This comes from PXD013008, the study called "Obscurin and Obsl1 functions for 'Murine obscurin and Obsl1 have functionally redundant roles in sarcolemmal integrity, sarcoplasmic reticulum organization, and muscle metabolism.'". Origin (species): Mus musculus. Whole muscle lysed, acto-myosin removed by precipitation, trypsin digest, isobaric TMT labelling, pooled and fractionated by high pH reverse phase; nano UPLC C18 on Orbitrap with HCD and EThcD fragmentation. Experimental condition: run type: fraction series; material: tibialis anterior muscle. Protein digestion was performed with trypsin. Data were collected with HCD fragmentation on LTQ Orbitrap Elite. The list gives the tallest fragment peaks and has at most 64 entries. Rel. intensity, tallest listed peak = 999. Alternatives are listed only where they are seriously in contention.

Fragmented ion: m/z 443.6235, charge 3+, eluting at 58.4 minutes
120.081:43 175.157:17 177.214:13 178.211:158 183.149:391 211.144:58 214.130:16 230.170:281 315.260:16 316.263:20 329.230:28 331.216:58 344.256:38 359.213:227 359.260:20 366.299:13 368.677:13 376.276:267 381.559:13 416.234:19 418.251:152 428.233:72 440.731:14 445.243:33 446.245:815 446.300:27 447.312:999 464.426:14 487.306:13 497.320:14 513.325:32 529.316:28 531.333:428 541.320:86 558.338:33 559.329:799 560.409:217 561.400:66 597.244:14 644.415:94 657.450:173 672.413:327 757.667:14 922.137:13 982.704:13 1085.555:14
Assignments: 376.276 is y1 +K(tmt) | 447.312 is y2 +A | 657.450 is y4 +PI | 329.230 is y4^2 | 359.213 is b1 +(tmt)-E | 446.245 is b2 +S | 559.329 is b3 +L | 672.413 is b4 +L | 428.233 is b2-H2O | 541.320 is b3-H2O | 331.216 is a1 | 418.251 is a2 | 531.333 is a3 | 644.415 is a4 | 183.149 is int LP-CO | 211.144 is int LP | 230.170 is tag ion
Likeliest peptide: (tmt)-ESLLPIAK(tmt)
Reliability: almost certain, 99%
Alternatives: n/a
Modifications: a TMT 6/10/11-plex tag on the N-terminus and a TMT 6/10/11-plex tag on K8
Formula: C56[13C]8H111N11[15N]2O16
Monoisotopic mass: 1327.8481 Da
Precursor error: +0.4 ppm
Cleavages seen: 6 of 7
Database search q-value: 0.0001
Organism: Mus musculus
Precursor neutral mass: 1327.849 Da
Order not fixed by the main ion series: P5-I6